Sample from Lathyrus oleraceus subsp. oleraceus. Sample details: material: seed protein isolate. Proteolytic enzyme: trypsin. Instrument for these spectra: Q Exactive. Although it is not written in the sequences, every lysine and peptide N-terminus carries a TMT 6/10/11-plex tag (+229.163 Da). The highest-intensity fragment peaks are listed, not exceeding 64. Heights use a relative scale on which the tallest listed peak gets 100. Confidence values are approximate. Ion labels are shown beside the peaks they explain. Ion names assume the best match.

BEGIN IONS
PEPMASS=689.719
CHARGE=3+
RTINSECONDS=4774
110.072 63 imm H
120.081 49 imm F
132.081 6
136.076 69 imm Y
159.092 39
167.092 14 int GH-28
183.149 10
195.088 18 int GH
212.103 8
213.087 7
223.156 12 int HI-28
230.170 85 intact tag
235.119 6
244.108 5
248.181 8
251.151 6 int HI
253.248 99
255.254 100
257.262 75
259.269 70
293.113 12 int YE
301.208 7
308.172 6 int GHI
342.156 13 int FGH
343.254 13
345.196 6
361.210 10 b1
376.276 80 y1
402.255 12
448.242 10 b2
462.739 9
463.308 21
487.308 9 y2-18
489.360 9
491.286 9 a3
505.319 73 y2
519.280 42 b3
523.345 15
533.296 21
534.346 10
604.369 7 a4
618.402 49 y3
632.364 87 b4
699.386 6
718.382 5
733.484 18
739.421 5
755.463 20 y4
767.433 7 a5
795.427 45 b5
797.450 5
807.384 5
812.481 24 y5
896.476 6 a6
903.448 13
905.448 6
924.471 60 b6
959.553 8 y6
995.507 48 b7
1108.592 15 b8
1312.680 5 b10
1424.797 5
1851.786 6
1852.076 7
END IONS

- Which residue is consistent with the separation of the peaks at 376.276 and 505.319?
  The gap equals 129.043 and corresponds to glutamate (E), which has a residue mass of 129.043.

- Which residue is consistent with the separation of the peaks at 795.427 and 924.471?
  The step is 129.044; glutamate (E) has residue mass 129.043 and matches it.

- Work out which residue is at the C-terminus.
  Lysine, symbol K.

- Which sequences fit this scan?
  MSALYEALFGHIEK, 0.99

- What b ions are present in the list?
  b1, b2, b3, b4, b5, b6, b7, b8 and b10.

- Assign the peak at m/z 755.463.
  m/z 755.463 is assigned as y4, that is, the last 4 residues (HIEK), charge 1+.

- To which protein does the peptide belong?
  Eukaryotic translation initiation factor 5A-1 (KIW84_033208, A0A9D4XVC3, Pisum sativum), residues 321 to 334.